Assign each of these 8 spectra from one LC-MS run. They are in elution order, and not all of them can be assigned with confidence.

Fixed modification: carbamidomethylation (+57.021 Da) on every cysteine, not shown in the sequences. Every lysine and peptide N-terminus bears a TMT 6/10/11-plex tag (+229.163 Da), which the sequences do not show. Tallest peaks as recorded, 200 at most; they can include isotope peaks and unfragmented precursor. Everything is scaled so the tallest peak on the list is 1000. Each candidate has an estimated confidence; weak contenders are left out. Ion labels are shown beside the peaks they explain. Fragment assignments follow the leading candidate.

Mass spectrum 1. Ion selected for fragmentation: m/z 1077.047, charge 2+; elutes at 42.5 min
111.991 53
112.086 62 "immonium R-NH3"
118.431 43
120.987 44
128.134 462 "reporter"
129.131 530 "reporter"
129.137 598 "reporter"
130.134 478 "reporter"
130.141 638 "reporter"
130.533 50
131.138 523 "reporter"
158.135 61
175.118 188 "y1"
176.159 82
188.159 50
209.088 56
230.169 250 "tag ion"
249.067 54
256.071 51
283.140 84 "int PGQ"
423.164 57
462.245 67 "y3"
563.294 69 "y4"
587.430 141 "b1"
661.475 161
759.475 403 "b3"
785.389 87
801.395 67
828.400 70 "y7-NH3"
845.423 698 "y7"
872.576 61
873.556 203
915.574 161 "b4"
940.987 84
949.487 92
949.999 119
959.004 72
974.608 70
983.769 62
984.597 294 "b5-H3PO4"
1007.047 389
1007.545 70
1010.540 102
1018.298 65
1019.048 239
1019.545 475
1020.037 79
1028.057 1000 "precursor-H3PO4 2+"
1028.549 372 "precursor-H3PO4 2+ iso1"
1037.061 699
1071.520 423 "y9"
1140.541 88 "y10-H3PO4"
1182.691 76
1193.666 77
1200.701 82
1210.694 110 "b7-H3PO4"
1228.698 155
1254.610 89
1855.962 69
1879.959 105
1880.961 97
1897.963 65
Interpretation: KGDRS(+79.97)PEPGQTWTR, probability 99%
Explained intensity: 63%
Protein match: Neuroblast differentiation-associated protein AHNAK (AHNAK, Q09666)
Neutral mass: 2152.079 Da

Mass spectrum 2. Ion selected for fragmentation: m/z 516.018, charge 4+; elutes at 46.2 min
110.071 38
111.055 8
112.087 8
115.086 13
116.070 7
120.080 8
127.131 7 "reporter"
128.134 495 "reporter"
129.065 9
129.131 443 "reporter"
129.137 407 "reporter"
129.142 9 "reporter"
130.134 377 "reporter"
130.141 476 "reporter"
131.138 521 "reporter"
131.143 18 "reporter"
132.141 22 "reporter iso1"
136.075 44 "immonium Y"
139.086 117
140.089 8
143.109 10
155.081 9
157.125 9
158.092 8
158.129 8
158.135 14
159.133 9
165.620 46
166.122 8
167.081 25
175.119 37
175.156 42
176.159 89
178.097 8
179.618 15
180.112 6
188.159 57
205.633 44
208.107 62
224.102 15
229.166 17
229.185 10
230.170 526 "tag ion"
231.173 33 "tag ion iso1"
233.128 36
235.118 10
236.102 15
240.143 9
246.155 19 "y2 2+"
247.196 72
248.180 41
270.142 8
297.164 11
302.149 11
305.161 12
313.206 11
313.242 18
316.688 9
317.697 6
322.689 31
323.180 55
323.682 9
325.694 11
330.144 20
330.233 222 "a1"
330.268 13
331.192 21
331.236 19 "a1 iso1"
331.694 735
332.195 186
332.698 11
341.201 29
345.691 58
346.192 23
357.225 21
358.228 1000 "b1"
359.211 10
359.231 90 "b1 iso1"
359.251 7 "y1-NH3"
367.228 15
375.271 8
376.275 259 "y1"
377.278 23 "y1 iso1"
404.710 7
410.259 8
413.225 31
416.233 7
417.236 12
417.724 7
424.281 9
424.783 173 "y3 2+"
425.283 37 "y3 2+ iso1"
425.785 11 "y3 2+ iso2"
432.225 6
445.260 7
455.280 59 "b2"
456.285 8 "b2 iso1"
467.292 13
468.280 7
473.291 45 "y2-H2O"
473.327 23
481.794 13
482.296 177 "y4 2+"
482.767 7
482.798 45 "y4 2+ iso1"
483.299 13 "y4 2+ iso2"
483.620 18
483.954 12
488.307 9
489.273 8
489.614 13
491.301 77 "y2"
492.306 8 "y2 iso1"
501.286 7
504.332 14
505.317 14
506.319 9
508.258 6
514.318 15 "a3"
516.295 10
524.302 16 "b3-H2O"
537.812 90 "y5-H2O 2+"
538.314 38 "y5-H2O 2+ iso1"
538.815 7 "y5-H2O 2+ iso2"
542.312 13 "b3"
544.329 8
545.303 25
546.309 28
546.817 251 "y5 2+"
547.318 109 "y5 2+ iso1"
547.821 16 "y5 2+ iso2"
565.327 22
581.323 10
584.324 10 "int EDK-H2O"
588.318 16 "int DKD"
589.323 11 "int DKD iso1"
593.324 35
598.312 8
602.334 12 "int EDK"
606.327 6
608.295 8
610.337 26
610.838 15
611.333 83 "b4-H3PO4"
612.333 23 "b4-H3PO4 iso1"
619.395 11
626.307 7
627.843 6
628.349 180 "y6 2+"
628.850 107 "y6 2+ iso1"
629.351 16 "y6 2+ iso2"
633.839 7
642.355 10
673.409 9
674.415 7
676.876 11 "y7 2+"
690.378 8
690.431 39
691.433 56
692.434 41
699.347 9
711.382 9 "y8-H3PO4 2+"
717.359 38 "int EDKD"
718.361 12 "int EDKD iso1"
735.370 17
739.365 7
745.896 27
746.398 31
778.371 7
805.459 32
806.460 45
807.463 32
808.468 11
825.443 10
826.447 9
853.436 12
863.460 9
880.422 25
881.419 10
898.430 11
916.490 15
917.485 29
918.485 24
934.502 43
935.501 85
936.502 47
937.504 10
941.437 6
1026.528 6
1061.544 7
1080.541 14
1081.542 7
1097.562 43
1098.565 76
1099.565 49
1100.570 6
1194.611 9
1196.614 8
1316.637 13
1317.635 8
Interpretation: QPSS(+79.97)PYEDKDK, probability 95%
Explained intensity: 64%
Protein match: Serine/arginine repetitive matrix protein 2 (SRRM2, Q9UQ35)
Neutral mass: 2060.043 Da

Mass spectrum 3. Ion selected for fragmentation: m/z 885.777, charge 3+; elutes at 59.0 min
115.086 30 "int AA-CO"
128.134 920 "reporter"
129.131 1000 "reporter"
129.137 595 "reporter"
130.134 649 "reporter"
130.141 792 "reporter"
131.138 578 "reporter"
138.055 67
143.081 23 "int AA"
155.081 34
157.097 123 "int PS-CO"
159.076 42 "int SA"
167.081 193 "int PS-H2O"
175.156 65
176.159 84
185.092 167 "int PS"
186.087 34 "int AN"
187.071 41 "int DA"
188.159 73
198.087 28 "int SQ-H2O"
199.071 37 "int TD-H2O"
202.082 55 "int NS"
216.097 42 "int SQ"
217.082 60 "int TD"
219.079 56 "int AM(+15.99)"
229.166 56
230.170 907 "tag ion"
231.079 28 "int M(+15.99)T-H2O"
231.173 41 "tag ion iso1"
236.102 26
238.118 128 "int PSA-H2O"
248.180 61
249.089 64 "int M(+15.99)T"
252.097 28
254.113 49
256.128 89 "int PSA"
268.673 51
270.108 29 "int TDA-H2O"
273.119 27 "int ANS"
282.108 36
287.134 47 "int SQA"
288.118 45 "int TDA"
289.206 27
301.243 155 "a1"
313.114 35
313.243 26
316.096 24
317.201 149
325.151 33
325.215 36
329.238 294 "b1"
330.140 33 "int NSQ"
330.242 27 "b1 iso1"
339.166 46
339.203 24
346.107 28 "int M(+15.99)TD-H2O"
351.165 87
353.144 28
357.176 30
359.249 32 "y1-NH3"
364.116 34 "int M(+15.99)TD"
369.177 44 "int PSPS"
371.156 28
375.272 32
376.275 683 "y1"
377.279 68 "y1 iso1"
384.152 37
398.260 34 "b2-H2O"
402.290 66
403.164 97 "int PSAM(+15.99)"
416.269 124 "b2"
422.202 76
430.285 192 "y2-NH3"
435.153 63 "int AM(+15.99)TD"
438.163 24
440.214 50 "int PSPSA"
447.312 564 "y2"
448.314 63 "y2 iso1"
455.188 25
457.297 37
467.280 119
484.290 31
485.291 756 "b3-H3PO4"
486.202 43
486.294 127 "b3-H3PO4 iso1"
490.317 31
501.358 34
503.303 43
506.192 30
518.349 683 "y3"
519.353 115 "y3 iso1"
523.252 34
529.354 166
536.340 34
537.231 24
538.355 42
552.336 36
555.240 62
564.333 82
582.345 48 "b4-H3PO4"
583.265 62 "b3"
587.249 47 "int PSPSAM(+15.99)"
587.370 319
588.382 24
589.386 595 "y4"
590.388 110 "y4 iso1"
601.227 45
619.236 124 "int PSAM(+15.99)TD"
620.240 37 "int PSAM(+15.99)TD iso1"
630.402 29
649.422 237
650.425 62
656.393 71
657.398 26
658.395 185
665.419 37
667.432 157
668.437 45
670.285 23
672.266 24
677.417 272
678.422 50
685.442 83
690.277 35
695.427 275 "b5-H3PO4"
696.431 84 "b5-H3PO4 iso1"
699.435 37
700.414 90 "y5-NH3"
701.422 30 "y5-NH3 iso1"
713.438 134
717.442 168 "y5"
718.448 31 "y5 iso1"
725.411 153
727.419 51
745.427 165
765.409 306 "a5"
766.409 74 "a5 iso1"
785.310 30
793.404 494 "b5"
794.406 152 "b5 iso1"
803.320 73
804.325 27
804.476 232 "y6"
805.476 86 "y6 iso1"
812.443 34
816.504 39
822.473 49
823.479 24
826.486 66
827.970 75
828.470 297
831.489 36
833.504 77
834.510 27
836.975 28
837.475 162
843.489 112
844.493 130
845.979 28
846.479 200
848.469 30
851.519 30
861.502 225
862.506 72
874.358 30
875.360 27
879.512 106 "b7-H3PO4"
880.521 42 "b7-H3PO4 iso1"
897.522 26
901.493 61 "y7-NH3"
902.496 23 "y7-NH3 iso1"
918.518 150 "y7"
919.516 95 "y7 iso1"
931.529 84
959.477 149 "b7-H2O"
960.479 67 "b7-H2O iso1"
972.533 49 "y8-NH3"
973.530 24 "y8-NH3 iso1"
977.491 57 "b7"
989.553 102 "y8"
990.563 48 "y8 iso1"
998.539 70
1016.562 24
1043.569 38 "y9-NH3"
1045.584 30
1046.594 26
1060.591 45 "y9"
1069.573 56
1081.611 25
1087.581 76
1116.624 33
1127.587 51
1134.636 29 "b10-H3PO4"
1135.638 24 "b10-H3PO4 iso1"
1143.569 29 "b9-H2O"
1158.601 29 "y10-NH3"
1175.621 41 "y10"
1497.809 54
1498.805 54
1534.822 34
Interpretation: VSS(+79.97)PLPSPSAM(+15.99)TDAANSQAAAK, probability 95%
Explained intensity: 68%
Protein match: Transcriptional repressor p66-beta (GATAD2B, Q8WXI9)
Neutral mass: 2654.309 Da

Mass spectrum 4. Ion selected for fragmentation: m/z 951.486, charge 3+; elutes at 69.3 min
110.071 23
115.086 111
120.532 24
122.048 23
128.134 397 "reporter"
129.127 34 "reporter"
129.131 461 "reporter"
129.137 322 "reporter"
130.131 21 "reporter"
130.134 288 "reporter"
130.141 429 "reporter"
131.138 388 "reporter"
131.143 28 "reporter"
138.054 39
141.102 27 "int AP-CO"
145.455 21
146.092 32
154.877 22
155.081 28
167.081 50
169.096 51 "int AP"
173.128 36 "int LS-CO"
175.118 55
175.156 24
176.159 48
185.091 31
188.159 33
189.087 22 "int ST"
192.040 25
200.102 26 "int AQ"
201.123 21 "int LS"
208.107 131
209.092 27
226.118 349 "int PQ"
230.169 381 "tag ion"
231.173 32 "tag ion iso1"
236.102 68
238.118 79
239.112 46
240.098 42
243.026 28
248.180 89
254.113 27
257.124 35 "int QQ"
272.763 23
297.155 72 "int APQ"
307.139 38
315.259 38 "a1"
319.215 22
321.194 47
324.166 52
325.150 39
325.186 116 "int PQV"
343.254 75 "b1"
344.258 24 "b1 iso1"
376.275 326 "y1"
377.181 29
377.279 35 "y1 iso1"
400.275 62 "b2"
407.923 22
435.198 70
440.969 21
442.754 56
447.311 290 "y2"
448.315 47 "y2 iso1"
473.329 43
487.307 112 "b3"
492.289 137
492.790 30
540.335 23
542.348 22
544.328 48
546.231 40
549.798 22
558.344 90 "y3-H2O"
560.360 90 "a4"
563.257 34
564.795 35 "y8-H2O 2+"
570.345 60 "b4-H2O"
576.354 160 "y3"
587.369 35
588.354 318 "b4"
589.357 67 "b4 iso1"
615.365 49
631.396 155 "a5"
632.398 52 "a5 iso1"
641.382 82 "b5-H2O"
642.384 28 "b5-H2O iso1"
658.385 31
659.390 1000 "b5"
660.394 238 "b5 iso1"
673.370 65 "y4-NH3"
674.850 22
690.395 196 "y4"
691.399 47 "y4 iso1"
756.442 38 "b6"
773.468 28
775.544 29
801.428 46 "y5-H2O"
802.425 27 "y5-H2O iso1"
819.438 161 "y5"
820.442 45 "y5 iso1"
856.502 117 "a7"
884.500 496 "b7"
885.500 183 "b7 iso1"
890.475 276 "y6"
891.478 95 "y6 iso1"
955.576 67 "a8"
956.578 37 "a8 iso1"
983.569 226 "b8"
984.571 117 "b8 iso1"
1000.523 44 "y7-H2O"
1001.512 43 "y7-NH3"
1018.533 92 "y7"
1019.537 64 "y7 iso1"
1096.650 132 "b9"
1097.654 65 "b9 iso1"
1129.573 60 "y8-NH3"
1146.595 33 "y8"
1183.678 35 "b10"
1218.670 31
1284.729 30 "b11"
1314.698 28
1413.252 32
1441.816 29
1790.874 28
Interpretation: LGSTAPQVLSTSS(+79.97)PAQQAENEAK, probability 80%; alternatively LGSTAPQVLSTS(+79.97)SPAQQAENEAK, probability 15%
Same sequence; the site is what is uncertain.
Protein match: NSFL1 cofactor p47 (NSFL1C, Q9UNZ2)
Neutral mass: 2851.436 Da

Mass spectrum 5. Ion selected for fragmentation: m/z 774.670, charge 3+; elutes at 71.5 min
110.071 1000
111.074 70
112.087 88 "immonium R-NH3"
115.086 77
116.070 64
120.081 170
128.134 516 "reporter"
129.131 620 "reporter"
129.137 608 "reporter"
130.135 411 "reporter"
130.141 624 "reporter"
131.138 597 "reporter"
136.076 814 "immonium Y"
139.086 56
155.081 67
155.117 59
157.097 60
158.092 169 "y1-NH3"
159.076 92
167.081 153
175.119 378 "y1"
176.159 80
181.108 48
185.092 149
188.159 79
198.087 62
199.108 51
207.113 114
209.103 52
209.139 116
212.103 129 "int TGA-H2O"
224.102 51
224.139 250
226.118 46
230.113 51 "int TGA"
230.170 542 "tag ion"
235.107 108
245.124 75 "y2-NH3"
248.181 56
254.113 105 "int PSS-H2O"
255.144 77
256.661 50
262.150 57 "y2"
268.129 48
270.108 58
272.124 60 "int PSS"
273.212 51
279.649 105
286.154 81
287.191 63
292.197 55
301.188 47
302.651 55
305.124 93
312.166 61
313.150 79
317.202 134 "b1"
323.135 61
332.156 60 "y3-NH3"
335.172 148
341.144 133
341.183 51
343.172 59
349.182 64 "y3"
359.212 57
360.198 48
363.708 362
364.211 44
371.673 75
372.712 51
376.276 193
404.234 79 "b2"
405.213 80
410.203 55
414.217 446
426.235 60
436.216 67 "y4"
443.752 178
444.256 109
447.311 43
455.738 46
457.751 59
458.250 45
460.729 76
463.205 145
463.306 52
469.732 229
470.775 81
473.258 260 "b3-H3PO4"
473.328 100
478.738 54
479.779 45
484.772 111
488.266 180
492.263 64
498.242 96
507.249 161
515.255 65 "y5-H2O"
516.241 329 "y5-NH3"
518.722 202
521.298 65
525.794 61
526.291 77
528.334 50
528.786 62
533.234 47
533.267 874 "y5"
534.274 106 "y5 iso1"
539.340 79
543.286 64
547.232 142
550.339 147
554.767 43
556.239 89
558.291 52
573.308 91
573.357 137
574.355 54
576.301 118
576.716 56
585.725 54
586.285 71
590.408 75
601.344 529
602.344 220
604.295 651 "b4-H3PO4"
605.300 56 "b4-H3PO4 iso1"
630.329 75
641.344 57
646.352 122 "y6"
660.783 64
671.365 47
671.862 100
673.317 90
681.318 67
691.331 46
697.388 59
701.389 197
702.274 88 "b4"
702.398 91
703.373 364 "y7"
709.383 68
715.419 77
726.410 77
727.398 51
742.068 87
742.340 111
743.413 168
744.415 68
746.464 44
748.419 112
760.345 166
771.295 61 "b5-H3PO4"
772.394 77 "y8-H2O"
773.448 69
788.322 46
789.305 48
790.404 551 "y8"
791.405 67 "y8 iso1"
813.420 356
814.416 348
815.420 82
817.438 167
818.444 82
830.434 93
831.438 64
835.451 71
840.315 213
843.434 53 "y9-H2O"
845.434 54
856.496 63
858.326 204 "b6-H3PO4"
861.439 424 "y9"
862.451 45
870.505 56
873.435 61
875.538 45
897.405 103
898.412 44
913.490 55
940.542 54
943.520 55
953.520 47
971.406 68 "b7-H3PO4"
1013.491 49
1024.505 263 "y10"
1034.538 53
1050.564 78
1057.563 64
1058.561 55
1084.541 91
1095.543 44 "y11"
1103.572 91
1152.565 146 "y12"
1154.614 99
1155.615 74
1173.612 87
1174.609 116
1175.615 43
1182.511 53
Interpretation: SSS(+79.97)MS(+79.97)SLTGAYASGIPSSSR, probability 45%; alternatively SSS(+79.97)MSS(+79.97)LTGAYASGIPSSSR, probability 45%
Same sequence; the site is what is uncertain.
Protein match: Nuclear envelope pore membrane protein POM 121 (POM121, Q96HA1)
Neutral mass: 2320.988 Da

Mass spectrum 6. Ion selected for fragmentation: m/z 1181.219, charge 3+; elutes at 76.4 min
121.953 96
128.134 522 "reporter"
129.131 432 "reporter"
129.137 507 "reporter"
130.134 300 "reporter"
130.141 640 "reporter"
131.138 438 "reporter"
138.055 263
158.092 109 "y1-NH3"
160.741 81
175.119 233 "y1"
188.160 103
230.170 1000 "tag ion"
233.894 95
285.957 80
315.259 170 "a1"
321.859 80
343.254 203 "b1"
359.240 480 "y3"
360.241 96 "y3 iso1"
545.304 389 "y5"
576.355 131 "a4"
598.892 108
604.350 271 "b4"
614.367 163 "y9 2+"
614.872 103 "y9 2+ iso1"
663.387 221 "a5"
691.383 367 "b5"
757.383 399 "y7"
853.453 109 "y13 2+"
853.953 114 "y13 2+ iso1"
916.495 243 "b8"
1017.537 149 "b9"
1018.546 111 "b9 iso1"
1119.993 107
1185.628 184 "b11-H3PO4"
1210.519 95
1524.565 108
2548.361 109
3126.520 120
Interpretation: LSSSSPGATVS(+79.97)PS(+79.97)SSDAEYDKLPDADLAR, probability 30%; alternatively LSSSSPGATVS(+79.97)PSS(+79.97)SDAEYDKLPDADLAR, probability 25%; alternatively LSSSSPGATVS(+79.97)PSSS(+79.97)DAEYDKLPDADLAR, probability 25%
Same sequence; the site is what is uncertain.
Neutral mass: 3540.635 Da

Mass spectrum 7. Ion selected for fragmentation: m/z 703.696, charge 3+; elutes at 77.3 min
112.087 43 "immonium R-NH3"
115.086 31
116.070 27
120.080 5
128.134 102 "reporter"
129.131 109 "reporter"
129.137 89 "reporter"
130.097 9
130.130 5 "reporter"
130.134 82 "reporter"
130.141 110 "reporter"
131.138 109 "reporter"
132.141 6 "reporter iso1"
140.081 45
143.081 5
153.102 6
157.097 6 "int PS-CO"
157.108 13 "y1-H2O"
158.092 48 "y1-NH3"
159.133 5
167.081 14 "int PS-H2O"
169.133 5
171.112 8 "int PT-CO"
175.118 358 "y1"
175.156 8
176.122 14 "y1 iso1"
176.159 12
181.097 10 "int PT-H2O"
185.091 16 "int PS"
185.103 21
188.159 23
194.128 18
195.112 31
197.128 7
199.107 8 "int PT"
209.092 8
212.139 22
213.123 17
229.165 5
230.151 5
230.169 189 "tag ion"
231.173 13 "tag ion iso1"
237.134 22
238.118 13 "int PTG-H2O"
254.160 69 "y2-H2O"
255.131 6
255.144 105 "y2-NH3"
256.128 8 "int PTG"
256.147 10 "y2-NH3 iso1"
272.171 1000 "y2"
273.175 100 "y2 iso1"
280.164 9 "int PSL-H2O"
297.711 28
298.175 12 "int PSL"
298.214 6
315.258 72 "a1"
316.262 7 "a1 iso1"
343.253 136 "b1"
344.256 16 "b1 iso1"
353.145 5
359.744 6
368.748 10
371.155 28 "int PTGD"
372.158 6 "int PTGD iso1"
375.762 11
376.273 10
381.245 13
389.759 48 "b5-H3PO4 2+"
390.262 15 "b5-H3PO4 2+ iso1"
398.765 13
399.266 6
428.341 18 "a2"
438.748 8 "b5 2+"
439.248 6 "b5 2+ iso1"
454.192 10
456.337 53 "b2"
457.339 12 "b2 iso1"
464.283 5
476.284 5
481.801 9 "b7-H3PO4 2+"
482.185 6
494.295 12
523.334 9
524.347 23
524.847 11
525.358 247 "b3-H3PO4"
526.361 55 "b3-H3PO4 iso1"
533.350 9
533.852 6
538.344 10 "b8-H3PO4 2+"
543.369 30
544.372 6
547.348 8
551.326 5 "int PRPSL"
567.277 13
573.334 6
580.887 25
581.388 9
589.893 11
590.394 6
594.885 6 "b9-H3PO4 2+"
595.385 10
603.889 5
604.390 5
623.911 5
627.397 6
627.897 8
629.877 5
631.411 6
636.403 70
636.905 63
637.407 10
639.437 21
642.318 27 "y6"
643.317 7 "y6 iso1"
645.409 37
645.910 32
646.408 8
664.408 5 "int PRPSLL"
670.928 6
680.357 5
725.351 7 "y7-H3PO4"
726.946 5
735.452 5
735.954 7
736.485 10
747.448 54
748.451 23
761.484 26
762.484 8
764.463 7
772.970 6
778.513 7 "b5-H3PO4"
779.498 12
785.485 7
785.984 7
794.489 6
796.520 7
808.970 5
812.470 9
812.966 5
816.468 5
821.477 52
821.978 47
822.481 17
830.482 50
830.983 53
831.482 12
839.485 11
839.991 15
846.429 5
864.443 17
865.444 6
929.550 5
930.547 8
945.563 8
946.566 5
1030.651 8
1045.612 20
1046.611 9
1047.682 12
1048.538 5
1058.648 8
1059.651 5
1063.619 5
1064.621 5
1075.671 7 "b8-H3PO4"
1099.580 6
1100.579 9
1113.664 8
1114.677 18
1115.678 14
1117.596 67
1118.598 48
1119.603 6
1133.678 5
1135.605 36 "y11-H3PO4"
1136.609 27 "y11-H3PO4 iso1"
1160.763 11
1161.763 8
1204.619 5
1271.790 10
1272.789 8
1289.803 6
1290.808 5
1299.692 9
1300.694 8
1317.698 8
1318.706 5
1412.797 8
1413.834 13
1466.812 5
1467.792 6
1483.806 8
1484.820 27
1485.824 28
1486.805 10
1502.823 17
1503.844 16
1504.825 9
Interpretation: LLS(+79.97)PRPSLLT(+79.97)PTGDPR, probability 55%; alternatively LLS(+79.97)PRPS(+79.97)LLTPTGDPR, probability 10%; alternatively LLSPRPS(+79.97)LLT(+79.97)PTGDPR, probability 10%; alternatively LLSPRPSLLT(+79.97)PT(+79.97)GDPR, probability 5%
Same sequence; the site is what is uncertain.
Neutral mass: 2108.066 Da

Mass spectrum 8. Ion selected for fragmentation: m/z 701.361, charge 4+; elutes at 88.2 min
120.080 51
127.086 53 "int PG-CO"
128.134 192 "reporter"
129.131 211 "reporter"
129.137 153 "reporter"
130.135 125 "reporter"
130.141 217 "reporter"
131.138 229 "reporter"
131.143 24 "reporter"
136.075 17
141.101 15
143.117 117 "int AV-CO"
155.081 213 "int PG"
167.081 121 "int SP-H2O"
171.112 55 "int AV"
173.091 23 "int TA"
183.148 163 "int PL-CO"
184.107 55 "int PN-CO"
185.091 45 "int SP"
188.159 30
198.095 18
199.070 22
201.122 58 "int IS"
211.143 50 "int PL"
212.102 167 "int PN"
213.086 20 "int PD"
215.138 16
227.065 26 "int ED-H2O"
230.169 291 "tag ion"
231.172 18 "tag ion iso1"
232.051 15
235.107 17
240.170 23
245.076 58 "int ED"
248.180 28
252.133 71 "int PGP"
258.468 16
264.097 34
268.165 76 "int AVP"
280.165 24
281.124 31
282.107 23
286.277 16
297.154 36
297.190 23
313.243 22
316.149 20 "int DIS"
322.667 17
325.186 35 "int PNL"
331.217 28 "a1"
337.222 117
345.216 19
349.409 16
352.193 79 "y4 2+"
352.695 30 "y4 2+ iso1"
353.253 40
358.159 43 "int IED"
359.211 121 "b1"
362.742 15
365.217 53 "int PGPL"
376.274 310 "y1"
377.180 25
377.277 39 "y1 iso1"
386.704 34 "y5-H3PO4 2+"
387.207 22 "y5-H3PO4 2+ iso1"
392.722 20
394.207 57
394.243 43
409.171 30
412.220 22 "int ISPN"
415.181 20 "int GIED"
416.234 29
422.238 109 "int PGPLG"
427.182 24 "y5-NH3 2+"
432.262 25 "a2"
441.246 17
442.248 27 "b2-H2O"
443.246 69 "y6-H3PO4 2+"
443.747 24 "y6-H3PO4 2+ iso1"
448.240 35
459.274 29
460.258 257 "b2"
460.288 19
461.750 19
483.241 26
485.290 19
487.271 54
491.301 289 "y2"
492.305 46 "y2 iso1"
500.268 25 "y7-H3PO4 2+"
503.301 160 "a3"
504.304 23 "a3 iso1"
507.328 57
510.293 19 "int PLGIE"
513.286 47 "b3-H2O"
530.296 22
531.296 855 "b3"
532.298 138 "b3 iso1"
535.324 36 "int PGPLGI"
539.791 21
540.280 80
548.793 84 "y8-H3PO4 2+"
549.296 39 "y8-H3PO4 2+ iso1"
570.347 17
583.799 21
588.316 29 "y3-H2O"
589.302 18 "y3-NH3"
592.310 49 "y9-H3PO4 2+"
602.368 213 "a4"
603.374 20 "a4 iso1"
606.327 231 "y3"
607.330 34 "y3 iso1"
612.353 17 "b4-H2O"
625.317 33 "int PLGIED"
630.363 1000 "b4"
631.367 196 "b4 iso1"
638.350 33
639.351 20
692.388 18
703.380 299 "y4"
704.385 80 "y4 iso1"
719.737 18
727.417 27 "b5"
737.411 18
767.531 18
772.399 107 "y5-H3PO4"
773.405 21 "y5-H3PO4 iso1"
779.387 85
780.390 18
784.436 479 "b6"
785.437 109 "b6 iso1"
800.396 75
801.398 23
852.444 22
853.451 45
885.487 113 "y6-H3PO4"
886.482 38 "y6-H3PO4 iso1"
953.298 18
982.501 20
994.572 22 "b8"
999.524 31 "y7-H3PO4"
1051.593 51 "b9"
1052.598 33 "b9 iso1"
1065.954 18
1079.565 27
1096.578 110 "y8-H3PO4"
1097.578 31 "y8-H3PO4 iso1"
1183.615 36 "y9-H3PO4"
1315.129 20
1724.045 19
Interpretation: ETAVPGPLGIEDISPNLS(+79.97)PDDK, probability 99%
Explained intensity: 83%
Protein match: TP53-binding protein 1 (TP53BP1, Q12888)
Neutral mass: 2801.415 Da

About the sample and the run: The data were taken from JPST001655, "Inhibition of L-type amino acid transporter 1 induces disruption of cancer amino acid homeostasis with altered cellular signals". The sample material stems from Homo sapiens. Conditions of this sample: material: biliary tract cancer cells; strain: KKU-100; time: 30 min; extract: Fe(III)-IMAC phosphopeptide enrichment. The peptides come from proteins digested with trypsin. MS/MS acquired on Q Exactive.